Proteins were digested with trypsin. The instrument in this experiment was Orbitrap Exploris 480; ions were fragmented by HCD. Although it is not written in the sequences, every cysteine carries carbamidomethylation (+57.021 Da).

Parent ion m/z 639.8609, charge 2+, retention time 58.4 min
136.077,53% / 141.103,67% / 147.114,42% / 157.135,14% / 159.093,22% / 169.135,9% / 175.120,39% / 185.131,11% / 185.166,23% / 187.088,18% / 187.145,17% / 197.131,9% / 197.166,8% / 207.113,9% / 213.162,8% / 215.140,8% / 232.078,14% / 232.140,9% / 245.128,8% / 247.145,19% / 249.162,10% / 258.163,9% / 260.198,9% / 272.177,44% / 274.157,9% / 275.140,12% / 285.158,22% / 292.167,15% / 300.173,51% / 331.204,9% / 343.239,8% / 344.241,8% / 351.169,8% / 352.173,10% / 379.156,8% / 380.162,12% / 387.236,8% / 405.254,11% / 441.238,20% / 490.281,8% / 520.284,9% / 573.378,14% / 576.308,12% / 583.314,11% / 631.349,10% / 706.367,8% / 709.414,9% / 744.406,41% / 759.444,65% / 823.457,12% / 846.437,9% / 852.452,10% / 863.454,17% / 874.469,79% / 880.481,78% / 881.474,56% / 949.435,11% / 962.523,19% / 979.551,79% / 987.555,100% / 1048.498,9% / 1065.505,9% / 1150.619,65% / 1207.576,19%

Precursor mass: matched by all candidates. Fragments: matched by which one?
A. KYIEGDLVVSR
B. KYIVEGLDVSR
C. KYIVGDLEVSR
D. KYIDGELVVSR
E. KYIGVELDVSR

Candidate D. Count of matched b and y ions: 7 for A, 6 for B, 6 for C, 9 for D and 6 for E.

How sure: 99%
Fragment assignments: imm(Y) = 136.077, y1+ = 175.120, y2-NH3+ = 245.128, b2-H2O+ = 274.157, b2-NH3+ = 275.140, b2+ = 292.167, b3-H2O+ = 387.236, b3+ = 405.254, b4+ = 520.284, y5+ = 573.378, prec-NH3++ = 631.349, y7+ = 759.444, y8+ = 874.469, y9+ = 987.555, y10+ = 1150.619
Probable co-eluting peptide: LWVGNGQHIVR, charge 2, m/z 639.86; its peaks: b2+ = 300.173, y6+ = 709.414, y7+ = 823.457, y8+ = 880.481, y9+ = 979.551